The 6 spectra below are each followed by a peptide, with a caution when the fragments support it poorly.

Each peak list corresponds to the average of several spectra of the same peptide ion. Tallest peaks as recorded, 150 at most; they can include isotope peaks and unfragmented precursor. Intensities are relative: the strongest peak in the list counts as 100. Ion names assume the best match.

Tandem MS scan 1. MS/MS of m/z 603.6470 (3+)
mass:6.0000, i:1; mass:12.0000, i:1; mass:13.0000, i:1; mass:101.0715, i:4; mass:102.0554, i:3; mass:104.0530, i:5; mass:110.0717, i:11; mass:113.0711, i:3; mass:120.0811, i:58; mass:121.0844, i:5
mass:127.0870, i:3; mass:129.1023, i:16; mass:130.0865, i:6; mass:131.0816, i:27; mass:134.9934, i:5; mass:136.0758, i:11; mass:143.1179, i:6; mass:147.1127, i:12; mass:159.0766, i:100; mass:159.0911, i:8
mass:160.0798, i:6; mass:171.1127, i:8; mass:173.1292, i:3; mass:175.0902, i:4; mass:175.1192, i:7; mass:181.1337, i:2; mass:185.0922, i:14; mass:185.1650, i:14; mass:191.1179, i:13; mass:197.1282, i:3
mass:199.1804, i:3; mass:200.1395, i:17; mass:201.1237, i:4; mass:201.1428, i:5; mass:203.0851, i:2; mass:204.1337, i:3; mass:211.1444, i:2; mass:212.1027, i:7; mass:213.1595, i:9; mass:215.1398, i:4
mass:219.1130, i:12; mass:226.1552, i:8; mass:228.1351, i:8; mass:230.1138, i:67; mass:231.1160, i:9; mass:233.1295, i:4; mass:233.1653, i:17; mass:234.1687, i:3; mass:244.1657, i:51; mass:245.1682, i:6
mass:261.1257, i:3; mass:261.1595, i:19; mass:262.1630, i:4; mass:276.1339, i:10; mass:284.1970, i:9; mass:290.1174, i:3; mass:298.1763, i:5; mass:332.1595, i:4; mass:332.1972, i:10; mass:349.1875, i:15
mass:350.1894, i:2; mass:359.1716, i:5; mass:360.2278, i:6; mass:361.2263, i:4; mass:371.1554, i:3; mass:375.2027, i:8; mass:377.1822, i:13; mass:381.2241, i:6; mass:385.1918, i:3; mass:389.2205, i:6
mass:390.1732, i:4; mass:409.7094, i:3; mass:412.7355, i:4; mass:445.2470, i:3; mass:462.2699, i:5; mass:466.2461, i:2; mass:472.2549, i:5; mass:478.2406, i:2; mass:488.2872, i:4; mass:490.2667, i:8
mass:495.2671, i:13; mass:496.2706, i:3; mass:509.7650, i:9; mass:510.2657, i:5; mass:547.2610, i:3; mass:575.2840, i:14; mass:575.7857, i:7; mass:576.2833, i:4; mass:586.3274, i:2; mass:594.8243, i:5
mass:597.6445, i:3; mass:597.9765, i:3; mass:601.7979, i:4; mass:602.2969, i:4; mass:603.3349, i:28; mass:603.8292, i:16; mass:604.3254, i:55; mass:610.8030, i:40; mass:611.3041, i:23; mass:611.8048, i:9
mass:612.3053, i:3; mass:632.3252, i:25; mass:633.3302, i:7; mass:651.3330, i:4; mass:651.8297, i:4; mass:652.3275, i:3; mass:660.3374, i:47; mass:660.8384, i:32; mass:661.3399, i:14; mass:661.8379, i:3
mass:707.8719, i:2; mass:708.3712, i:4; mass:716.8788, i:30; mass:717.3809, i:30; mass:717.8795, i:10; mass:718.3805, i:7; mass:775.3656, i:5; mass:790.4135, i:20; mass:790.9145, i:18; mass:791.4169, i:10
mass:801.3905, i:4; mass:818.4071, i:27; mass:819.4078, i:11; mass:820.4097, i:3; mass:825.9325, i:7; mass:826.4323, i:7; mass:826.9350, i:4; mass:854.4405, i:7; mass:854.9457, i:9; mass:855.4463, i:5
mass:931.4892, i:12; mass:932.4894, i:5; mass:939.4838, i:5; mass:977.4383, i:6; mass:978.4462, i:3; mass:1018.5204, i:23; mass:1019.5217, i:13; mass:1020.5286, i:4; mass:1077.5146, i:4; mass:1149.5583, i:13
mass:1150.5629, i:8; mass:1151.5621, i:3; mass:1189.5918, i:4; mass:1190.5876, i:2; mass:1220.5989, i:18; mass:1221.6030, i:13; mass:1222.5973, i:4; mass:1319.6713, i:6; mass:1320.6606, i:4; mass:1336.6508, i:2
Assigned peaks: imm M at 104.05, imm H at 110.07, imm F at 120.08, imm F 13C at 121.08, y1-H2O+ at 129.10, y1-NH3+ at 130.09, a2+ at 131.08, VA-CO internal at 143.12, y1+ at 147.11, b2+ at 159.08, imm W at 159.09, b2+ 13C at 160.08, VA internal at 171.11, SL-CO internal at 173.13, AM-CO internal at 175.09, LV-CO internal at 185.17, y3++ at 191.12, SL internal at 201.12, AM internal at 203.09, b3-H2O+ at 212.10, LV internal at 213.16, AF internal at 219.11, y2-H2O+ at 226.16, b3+ at 230.11, b3+ 13C at 231.12, FL-CO internal at 233.17, FL-CO internal 13C at 234.17, y2+ at 244.17, y2+ 13C at 245.17, FL internal at 261.16, FL internal 13C at 262.16, GAF internal at 276.13, LVA internal at 284.20, AMS internal at 290.12, MSL internal at 332.16, AFL internal at 332.20, a4+ at 349.19, a4+ 13C at 350.19, b4-H2O+ at 359.17, FLV internal at 360.23, b4+ at 377.18, y3+ at 381.22, GAFL internal at 389.22, y6++ at 409.71, a5+ at 462.27, y7++ at 466.25, b5-H2O+ at 472.25, y4-NH3+ at 478.24, b5+ at 490.27, y4+ at 495.27, y4+ 13C at 496.27, y8++ at 509.77, y8++ 13C at 510.27, y9++ at 575.28, y9++ 13C at 575.79, y9++ 13C2 at 576.28, prec-H2O+++ at 597.64, prec-H2O+++ 13C at 597.98, y10-H2O++ at 601.80, y10-H2O++ 13C at 602.30, y10++ at 610.80, y10++ 13C at 611.30, y10++ 13C2 at 611.80, y10++ 13C3 at 612.31, y5+ at 632.33, y5+ 13C at 633.33, y11-H2O++ at 651.33, y11-NH3++ at 651.83, y11-NH3++ 13C at 652.33, y11++ at 660.34, y11++ 13C at 660.84, y11++ 13C2 at 661.34, y11++ 13C3 at 661.84, y12-H2O++ at 707.87, y12-NH3++ at 708.37, y12++ at 716.88, y12++ 13C at 717.38, y12++ 13C2 at 717.88, y12++ 13C3 at 718.38, y13++ at 790.41, y13++ 13C at 790.91, y13++ 13C2 at 791.42, y6+ at 818.41, y6+ 13C at 819.41, y6+ 13C2 at 820.41, y14++ at 825.93, y14++ 13C at 826.43, y14++ 13C2 at 826.94, y15++ at 854.44, y15++ 13C at 854.95, y15++ 13C2 at 855.45, y7+ at 931.49, y7+ 13C at 932.49, y8+ at 1018.52, y8+ 13C at 1019.52, y8+ 13C2 at 1020.53, y9+ at 1149.56, y9+ 13C at 1150.56, y9+ 13C2 at 1151.56, y10+ at 1220.60, y10+ 13C at 1221.60, y10+ 13C2 at 1222.60, y11+ at 1319.67, y11+ 13C at 1320.66
Candidate peptides:
  TGAFLVAMSLWHNHPK, 99%
Mods: none | Calculated mass: 1807.9192 Da | Share of listed intensity explained: 81%

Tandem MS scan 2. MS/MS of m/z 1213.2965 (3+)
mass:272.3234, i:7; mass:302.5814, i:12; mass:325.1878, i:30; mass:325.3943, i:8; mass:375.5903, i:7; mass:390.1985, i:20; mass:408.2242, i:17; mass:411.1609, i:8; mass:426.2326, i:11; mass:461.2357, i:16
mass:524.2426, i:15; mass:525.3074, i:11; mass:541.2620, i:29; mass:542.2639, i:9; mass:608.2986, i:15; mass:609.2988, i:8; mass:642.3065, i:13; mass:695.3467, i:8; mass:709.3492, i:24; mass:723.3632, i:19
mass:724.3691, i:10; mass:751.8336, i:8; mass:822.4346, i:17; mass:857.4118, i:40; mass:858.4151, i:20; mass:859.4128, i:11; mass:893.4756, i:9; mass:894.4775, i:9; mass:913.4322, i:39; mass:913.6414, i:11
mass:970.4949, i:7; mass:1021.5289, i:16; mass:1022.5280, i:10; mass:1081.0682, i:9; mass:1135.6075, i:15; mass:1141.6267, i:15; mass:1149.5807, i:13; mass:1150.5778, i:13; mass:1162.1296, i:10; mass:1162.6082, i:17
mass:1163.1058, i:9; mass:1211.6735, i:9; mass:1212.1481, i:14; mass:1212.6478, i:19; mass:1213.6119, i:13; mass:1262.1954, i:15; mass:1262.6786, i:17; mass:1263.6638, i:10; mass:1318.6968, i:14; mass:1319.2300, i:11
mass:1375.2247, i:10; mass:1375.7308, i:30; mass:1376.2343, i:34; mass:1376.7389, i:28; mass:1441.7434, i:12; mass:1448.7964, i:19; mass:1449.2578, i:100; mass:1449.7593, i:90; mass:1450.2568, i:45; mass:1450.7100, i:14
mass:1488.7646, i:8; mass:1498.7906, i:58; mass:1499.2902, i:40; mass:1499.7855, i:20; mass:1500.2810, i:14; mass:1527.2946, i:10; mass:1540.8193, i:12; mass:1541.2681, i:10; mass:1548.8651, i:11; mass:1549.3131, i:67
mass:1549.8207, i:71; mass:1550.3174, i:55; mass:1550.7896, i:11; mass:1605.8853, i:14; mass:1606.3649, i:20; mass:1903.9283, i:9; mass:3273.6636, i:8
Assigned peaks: PNL internal at 325.19, y3+ at 390.20, PNLT internal at 426.23, y4+ at 461.24, b5-NH3+ at 524.24, PNLTV internal at 525.31, b5+ at 541.26, b5+ 13C at 542.26, y5+ at 608.30, y5+ 13C at 609.30, b6+ at 642.31, y6+ at 709.35, b7-H2O+ at 723.36, b7-H2O+ 13C at 724.37, y7+ at 822.43, y8+ at 893.48, y8+ 13C at 894.48, y9+ at 1021.53, y9+ 13C at 1022.53, y10+ at 1149.58, y10+ 13C at 1150.58, y20++ at 1162.13, y21++ at 1211.67, y11+ at 1262.68, y11+ 13C at 1263.66, y23++ at 1318.70, y25++ at 1449.26, y25++ 13C at 1449.76, y25++ 13C2 at 1450.26, y26++ at 1498.79, y26++ 13C at 1499.29, y26++ 13C2 at 1499.79, y26++ 13C3 at 1500.28, y27-NH3++ at 1540.82, y27++ at 1549.31, y27++ 13C at 1549.82, y27++ 13C2 at 1550.32, y28++ at 1605.89, y28++ 13C at 1606.36
Candidate peptides:
  TDPNLTVFNN[Deamidated]VVTSRPYTIEILQQALTFANEK, 85%
  TDPNLTVFN[Deamidated]NVVTSRPYTIEILQQALTFANEK, 15%
Mods: deamidation on N10 | Calculated mass: 3636.8675 Da | Share of listed intensity explained: 64%

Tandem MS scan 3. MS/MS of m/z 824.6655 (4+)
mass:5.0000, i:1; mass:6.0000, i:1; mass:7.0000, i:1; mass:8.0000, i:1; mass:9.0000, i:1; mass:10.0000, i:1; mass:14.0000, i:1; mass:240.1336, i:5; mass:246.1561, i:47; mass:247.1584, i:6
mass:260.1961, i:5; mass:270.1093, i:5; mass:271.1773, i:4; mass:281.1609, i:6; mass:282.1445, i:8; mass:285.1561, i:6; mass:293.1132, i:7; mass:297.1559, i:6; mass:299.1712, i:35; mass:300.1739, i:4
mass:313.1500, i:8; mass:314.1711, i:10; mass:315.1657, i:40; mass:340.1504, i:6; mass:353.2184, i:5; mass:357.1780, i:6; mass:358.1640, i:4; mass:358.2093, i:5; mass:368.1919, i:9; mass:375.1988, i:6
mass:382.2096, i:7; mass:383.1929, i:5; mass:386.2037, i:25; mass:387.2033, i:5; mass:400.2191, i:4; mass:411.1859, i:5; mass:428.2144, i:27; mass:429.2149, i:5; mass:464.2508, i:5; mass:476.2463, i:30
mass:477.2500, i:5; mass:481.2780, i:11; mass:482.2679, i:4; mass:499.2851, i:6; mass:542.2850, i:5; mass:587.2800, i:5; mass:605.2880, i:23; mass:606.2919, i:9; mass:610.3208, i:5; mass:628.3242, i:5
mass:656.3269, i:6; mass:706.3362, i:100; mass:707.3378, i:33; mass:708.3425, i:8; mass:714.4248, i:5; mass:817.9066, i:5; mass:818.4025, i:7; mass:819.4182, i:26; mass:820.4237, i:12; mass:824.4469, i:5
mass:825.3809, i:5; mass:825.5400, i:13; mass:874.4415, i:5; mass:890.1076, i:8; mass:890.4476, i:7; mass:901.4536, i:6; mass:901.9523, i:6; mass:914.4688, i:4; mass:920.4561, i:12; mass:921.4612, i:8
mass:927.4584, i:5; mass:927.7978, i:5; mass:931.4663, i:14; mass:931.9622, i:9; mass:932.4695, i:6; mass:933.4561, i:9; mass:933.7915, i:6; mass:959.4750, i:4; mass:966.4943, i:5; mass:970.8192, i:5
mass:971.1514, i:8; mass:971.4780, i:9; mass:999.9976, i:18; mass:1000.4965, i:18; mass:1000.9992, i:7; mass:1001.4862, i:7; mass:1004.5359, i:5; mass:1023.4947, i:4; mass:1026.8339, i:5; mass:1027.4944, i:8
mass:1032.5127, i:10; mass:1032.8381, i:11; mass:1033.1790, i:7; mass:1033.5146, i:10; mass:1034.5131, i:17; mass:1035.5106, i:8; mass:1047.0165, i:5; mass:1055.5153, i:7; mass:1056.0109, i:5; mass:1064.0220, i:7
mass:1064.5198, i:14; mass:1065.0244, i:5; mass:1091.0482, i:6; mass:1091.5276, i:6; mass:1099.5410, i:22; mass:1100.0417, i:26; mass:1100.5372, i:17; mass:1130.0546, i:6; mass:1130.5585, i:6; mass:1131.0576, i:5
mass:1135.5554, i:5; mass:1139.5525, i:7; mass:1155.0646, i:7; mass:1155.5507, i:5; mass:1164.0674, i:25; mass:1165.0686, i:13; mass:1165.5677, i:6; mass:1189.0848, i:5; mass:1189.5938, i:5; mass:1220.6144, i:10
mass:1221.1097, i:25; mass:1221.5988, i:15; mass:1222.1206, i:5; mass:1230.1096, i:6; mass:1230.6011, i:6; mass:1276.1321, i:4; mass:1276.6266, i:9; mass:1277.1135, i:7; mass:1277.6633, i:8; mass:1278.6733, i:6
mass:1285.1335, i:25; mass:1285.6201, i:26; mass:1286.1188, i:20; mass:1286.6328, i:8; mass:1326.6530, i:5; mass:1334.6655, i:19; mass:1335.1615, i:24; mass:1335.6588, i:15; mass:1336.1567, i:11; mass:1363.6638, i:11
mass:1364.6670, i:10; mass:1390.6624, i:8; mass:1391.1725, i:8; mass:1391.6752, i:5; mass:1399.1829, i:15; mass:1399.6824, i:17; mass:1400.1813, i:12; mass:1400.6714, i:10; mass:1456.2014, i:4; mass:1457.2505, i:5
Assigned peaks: y2+ at 246.16, y2+ 13C at 247.16, VNA internal at 285.16, b3-H2O+ at 297.16, NAL internal at 299.17, NAL internal 13C at 300.17, ALE internal at 314.17, b3+ at 315.17, EVE-H2O internal at 340.15, LEN internal at 357.18, EVE internal at 358.16, a4+ at 358.21, b4-H2O+ at 368.19, y3+ at 375.20, b4+ at 386.20, b4+ 13C at 387.20, NALE internal at 428.21, NALE internal 13C at 429.21, y4+ at 476.25, y4+ 13C at 477.25, b5-H2O+ at 481.28, b5-NH3+ at 482.27, b5+ at 499.29, y5-H2O+ at 587.28, y5+ at 605.29, y5+ 13C at 606.29, b6-H2O+ at 610.32, b6+ at 628.32, y6+ at 706.34, y6+ 13C at 707.34, y6+ 13C2 at 708.34, y14++ at 817.91, y14++ 13C at 818.40, y7+ at 819.42, y7+ 13C at 820.42, y15++ at 874.44, y23+++ at 890.11, y23+++ 13C at 890.45, y8+ at 920.46, y8+ 13C at 921.46, y16++ at 931.47, y16++ 13C at 931.96, y16++ 13C2 at 932.47, y25+++ at 970.82, y25+++ 13C at 971.15, y25+++ 13C2 at 971.48, y17++ at 1000.00, y17++ 13C at 1000.50, y17++ 13C2 at 1001.00, y17++ 13C3 at 1001.49, y27+++ at 1032.51, y27+++ 13C at 1032.84, y27+++ 13C2 at 1033.18, y27+++ 13C3 at 1033.51, y9+ at 1034.51, y9+ 13C at 1035.51, y18-NH3++ at 1055.52, y18-NH3++ 13C at 1056.01, y18++ at 1064.02, y18++ 13C at 1064.52, y18++ 13C2 at 1065.02, y19++ at 1099.54, y19++ 13C at 1100.04, y19++ 13C2 at 1100.54, y20-H2O++ at 1155.06, y20-NH3++ at 1155.55, y20++ at 1164.07, y21++ at 1220.61, y21++ 13C at 1221.11, y21++ 13C2 at 1221.60, y21++ 13C3 at 1222.12, b22-H2O++ at 1230.11, b22-H2O++ 13C at 1230.60, y22-H2O++ at 1276.13, y11+ at 1276.63, y22++ at 1285.13, y22++ 13C at 1285.62, y22++ 13C2 at 1286.12, y22++ 13C3 at 1286.63, y23++ at 1334.67, y23++ 13C at 1335.16, y23++ 13C2 at 1335.66, y23++ 13C3 at 1336.16, y12+ at 1363.66, y12+ 13C at 1364.67, y24-NH3++ at 1390.66, y24-NH3++ 13C at 1391.17, y24-NH3++ 13C2 at 1391.68, y24++ at 1399.18, y24++ 13C at 1399.68, y24++ 13C2 at 1400.18, y24++ 13C3 at 1400.67
Candidate peptides:
  TVNALEVELQ[Deamidated]AQHNLRDSLENTLTETEAR, 75%
  TVNALEVELQAQHN[Deamidated]LRDSLENTLTETEAR, 20%
  TVNALEVELQAQ[Deamidated]HNLRDSLENTLTETEAR, 5%

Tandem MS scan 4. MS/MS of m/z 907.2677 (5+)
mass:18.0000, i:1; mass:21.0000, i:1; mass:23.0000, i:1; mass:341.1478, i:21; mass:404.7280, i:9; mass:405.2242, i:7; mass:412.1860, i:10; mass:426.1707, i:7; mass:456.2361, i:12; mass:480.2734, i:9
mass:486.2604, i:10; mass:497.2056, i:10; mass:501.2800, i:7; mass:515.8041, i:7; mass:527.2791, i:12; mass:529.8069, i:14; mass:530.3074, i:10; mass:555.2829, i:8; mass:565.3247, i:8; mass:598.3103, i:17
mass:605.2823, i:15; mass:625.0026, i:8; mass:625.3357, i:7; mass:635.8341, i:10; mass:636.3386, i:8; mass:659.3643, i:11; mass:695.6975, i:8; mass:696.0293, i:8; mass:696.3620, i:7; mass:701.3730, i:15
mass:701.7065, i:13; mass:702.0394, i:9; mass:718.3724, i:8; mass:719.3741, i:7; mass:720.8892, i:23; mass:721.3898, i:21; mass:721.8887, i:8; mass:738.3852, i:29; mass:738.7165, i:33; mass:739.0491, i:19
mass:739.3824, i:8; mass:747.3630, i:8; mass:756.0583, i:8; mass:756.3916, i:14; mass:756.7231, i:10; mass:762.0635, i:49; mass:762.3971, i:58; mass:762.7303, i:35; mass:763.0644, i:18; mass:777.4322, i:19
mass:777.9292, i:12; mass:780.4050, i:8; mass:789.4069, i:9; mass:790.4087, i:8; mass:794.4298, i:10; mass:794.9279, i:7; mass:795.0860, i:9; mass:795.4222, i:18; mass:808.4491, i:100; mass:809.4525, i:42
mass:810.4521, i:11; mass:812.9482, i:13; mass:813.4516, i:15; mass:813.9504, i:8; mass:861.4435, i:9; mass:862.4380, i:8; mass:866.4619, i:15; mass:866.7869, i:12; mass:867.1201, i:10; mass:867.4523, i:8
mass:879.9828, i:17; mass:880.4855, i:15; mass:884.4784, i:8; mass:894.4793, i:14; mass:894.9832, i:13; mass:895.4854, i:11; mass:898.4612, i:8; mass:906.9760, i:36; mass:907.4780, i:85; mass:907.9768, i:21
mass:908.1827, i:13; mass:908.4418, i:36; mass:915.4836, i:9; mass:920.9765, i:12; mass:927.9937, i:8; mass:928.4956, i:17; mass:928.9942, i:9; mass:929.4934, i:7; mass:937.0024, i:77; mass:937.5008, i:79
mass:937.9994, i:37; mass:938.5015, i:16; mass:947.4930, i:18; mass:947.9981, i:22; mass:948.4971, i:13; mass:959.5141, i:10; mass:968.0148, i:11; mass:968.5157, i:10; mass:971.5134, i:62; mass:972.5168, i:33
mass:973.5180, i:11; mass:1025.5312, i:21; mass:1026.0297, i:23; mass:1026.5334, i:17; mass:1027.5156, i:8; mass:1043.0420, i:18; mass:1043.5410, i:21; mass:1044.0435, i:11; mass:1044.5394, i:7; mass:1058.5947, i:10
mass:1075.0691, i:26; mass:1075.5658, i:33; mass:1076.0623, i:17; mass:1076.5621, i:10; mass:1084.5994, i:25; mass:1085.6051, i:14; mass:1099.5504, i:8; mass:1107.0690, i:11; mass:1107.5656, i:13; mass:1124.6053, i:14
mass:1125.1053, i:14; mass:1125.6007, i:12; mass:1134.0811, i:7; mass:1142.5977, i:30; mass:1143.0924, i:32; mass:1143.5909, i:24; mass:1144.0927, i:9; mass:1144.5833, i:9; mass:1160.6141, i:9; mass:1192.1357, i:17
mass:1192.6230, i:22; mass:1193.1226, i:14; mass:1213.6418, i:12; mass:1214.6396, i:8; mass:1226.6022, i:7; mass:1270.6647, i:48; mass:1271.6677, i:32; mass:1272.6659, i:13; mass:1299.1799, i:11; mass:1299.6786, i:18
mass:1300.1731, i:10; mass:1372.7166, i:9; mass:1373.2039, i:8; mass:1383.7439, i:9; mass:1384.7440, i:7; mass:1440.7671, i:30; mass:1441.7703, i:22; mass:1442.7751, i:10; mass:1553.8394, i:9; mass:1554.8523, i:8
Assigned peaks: PDQ internal at 341.15, y8++ at 404.73, y11+++ at 405.22, PDQA internal at 412.19, DFY internal at 426.17, y4+ at 456.24, b8++ at 480.27, y9++ at 486.26, DFYA internal at 497.21, b4+ at 501.28, y5+ at 527.28, b9++ at 529.81, b9++ 13C at 530.31, b10++ at 565.32, y6+ at 598.31, y12++ at 635.83, y12++ 13C at 636.34, y14++ at 720.89, y14++ 13C at 721.39, y14++ 13C2 at 721.89, y15++ at 777.43, y15++ 13C at 777.93, b22+++ at 795.42, y8+ at 808.45, y8+ 13C at 809.45, y8+ 13C2 at 810.45, y16++ at 812.95, y16++ 13C at 813.45, y16++ 13C2 at 813.95, b16++ at 879.98, b16++ 13C at 880.49, y17++ at 894.48, y17++ 13C at 894.98, y17++ 13C2 at 895.49, b17-H2O++ at 928.50, b17-H2O++ 13C at 928.99, b17-H2O++ 13C2 at 929.49, y18++ at 968.01, y18++ 13C at 968.52, y9+ at 971.51, y9+ 13C at 972.52, y9+ 13C2 at 973.52, y19++ at 1025.53, y19++ 13C at 1026.03, y19++ 13C2 at 1026.53, b9+ at 1058.59, y20++ at 1075.07, y20++ 13C at 1075.57, y20++ 13C2 at 1076.06, y20++ 13C3 at 1076.56, y10+ at 1084.60, y10+ 13C at 1085.61, y21++ at 1124.61, y21++ 13C at 1125.11, y21++ 13C2 at 1125.60, b21-H2O++ at 1134.08, b22++ at 1192.62, b22++ 13C at 1193.12, y11+ at 1213.64, y11+ 13C at 1214.64, y12+ at 1270.66, y12+ 13C at 1271.67, y12+ 13C2 at 1272.67, y13+ at 1383.74, y13+ 13C at 1384.74, y14+ at 1440.77, y14+ 13C at 1441.77, y14+ 13C2 at 1442.78, y15+ at 1553.84, y15+ 13C at 1554.85
Candidate peptides:
  SREKPTFLVAN[Deamidated]KTDGLDPDQAVVDFYALGLGEIYPIAASHGR, 80%
  SREKPTFLVANKTDGLDPDQ[Deamidated]AVVDFYALGLGEIYPIAASHGR, 15%

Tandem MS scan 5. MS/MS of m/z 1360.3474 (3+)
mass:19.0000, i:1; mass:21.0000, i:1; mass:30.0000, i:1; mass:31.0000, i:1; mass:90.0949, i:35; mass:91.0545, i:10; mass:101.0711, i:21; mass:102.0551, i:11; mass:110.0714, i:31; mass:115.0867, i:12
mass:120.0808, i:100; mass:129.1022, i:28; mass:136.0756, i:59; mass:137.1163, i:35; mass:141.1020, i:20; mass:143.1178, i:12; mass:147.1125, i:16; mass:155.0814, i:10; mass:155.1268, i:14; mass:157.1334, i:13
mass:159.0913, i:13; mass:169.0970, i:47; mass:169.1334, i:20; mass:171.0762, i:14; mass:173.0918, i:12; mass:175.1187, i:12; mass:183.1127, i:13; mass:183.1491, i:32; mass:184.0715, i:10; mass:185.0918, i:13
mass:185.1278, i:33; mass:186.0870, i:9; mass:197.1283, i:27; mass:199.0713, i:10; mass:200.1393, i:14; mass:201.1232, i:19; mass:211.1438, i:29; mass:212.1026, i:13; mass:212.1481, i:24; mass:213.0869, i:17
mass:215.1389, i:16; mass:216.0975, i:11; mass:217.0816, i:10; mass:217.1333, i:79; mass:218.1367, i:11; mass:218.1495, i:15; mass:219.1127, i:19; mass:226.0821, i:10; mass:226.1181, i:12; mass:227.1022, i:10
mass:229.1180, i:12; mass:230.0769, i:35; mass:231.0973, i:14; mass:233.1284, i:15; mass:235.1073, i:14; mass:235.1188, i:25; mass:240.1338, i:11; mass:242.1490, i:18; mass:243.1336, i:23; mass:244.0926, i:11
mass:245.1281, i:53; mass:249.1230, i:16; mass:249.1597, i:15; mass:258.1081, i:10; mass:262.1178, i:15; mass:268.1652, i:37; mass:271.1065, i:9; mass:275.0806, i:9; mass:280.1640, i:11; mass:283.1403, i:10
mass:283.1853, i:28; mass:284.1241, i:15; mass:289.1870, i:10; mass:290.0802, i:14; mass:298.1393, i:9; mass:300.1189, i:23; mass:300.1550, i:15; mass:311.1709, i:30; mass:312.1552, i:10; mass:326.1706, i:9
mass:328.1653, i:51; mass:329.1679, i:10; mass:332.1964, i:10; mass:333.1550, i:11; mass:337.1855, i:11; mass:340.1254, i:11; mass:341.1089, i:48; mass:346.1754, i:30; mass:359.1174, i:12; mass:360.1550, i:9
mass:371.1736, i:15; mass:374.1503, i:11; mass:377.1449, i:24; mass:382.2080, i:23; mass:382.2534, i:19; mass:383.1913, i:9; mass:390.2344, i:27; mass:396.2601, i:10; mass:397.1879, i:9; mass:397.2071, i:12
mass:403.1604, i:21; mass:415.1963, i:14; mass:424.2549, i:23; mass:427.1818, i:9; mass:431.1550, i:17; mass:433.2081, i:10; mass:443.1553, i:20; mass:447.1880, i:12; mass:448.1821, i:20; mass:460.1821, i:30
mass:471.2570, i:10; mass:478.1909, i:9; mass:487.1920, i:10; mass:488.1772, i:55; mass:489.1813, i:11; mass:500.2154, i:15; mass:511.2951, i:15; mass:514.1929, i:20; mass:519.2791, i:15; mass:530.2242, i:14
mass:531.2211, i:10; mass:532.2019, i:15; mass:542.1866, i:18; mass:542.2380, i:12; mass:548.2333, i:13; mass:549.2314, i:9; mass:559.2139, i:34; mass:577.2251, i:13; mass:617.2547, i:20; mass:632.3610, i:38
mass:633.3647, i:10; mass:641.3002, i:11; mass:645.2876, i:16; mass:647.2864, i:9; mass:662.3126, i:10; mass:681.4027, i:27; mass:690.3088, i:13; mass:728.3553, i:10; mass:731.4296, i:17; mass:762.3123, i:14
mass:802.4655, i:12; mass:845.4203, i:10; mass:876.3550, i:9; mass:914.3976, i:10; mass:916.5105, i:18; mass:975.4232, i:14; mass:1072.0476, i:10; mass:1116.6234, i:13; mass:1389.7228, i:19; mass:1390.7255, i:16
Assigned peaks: imm Q at 101.07, imm E at 102.06, imm F at 120.08, y1-H2O+ at 129.10, y1+ at 147.11, y2-H2O+ at 200.14, y2-NH3+ at 201.12, y2+ at 218.15, y3+ at 289.19, y4+ at 390.23, y5+ at 519.28, y6+ at 632.36, y6+ 13C at 633.36, y7+ at 731.43, y8+ at 802.47, y9+ at 916.51, y11+ at 1116.62, y14+ at 1389.72, y14+ 13C at 1390.73
Candidate peptides:
  TGDDVQKVFQVAKEN[Deamidated]NFALPAVN[Deamidated]CVGTDSINAVLETAAK, 35%
  TGDDVQKVFQVAKENN[Deamidated]FALPAVN[Deamidated]CVGTDSINAVLETAAK, 25%
  TGDDVQKVFQVAKEN[Deamidated]N[Deamidated]FALPAVNCVGTDSINAVLETAAK, 25%

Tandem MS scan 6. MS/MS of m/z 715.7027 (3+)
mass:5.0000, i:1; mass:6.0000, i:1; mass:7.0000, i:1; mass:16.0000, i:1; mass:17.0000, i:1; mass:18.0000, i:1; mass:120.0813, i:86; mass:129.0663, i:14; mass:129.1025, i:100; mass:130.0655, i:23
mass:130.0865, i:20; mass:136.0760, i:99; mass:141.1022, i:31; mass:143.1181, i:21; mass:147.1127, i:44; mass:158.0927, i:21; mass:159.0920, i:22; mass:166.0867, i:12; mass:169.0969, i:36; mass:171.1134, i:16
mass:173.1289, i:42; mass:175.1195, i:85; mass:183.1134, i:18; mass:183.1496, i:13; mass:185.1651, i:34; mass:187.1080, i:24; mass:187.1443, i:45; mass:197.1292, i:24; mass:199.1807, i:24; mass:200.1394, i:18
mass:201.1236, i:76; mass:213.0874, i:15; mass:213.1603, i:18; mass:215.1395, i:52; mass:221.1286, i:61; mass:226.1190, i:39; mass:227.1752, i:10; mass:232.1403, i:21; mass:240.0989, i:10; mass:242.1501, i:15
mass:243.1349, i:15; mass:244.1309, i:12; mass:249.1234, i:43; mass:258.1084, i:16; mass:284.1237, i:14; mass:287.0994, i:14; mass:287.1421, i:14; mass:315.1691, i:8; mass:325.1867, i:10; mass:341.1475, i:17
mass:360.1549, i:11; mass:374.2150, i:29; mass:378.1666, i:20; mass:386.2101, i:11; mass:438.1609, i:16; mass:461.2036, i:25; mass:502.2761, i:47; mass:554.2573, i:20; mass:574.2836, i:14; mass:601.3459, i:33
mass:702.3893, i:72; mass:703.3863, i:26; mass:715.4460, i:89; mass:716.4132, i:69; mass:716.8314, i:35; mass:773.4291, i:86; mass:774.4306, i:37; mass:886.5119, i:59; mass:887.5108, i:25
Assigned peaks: imm F at 120.08, AG internal at 129.07, PA-CO internal at 141.10, y1-NH3+ at 158.09, PA internal at 169.10, TV-CO internal at 173.13, y1+ at 175.12, TV-H2O internal at 183.11, VL-CO internal at 185.17, TI-CO internal at 187.14, TI-H2O internal at 197.13, TV internal at 201.12, VL internal at 213.16, TI internal at 215.14, a2+ at 221.13, y2+ at 232.14, b2+ at 249.12, PAN[Deamidated] internal at 284.12, N[Deamidated]GN internal at 287.10, INP internal at 325.19, PAN[Deamidated]G internal at 341.15, b3-H2O+ at 360.15, y4+ at 374.22, b3+ at 378.17, b4-H2O+ at 461.20, y5+ at 502.28, PAN[Deamidated]GNV internal at 554.26, b5-H2O+ at 574.28, y6+ at 601.35, y7+ at 702.39, y7+ 13C at 703.39, y8+ at 773.43, y8+ 13C at 774.43, y9+ at 886.51, y9+ 13C at 887.51
Candidate peptides:
  TFETINPAN[Deamidated]GNVLATVQAAGR, 75%
  TFETINPANGN[Deamidated]VLATVQAAGR, 15%
  TFETIN[Deamidated]PANGNVLATVQAAGR, 10%

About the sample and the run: The sample under study is from Escherichia coli. Fragmented using HCD.